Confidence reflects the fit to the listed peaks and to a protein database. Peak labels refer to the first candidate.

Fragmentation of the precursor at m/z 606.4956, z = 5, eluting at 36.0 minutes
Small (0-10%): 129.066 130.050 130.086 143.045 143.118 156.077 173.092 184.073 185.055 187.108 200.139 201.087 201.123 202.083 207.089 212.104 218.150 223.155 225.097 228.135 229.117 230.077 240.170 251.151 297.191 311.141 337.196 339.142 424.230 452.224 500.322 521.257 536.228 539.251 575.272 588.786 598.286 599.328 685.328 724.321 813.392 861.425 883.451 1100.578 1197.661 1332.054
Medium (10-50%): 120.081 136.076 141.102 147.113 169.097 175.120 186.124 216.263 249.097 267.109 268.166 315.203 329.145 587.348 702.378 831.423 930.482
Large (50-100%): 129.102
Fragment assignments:
129.10 → y1-H2O
130.09 → y1-NH3
136.08 → imm. Y
147.11 → y1
200.14 → y2-H2O
201.12 → y2-NH3
202.08 → a2
218.15 → y2
230.08 → b2
268.17 → PAV internal
297.19 → y3-H2O
315.20 → y3
337.20 → HAK internal
339.14 → GGSH internal
500.32 → y5
587.35 → y6
599.33 → y12++
702.38 → y7
831.42 → y8
930.48 → y9
1197.66 → y12
First choice: NDGGSHISSPNYHEHAKPAVVEDSGKPAK
Match confidence: 0.90
Monoisotopic mass: 3027.4435 Da | Precursor mass error: -0.6 ppm | Explained intensity: 50% | Cleavages seen: 10 of 28 | Order taken from the database: N1-D2, G3-K17, P18-V20, G25-K26

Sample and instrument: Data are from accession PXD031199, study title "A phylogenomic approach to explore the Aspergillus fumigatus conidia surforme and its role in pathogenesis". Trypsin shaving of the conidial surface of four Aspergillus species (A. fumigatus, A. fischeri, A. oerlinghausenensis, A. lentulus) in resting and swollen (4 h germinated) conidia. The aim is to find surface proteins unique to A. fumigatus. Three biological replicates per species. Sample conditions: material: conidial surface peptides (trypsin shaving); medium: potato dextrose agar. The peptides result from digestion with trypsin. Analysis was carried out on Q Exactive HF.